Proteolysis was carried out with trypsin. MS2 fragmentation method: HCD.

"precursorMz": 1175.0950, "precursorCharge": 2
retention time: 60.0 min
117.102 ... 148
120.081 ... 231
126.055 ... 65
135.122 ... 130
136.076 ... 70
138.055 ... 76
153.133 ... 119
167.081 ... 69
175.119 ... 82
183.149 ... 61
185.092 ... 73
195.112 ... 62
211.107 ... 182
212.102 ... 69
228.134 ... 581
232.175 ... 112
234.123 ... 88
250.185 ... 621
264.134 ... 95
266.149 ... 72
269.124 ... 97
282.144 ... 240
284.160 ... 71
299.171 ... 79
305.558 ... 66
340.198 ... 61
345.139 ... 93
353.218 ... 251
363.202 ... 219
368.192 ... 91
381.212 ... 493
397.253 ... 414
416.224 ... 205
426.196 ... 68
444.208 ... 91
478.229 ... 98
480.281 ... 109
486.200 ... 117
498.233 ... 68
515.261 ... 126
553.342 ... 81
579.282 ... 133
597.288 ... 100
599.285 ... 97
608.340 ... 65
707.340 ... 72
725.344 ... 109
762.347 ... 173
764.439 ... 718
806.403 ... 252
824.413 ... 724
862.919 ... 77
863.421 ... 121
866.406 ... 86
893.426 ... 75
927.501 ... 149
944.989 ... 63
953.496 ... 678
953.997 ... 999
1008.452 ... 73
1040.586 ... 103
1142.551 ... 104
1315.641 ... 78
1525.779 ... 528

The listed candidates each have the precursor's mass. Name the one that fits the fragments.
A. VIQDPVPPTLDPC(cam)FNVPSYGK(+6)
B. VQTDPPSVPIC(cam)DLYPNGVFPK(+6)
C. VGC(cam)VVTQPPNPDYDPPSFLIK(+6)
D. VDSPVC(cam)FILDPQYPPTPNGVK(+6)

It's B: VQTDPPSVPIC(cam)DLYPNGVFPK(+6). Matched b and y ion counts: 1 for A, 14 for B, 2 for C and 1 for D.

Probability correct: 99%
Peaks accounted for:
153.133  y1 +K(+6)
250.185  y2 +P
397.253  y3 +F
553.342  y5 +GV
764.439  y7 +PN
927.501  y8 +Y
1040.586  y9 +L
1315.641  y11 +C(cam)D
1525.779  y13 +PI
953.496  y17^2+
228.134  b2 +VQ
444.208  b4 +TD
725.344  b7 +PPS
824.413  b8 +V
135.122  y1-18
232.175  y2-18
944.989  y17-17^2+
211.107  b2-17
426.196  b4-18
707.340  b7-18
806.403  b8-18
167.081  int(PS-18)
185.092  int(PS)
195.112  int(PP)
212.102  int(PN)
264.134  int(PPS-18)
266.149  int(PSV-18)
269.124  int(PNG)
282.144  int(PPS)
284.160  int(PSV)
345.139  int(QTD)
368.192  int(PNGV)
381.212  int(PPSV)
486.200  int(PIC(cam)D)
515.261  int(PNGVF)
599.285  int(PIC(cam)DL)
762.347  int(PIC(cam)DLY)
120.081  imm F
136.076  imm Y
953.997  y17^2+ isotope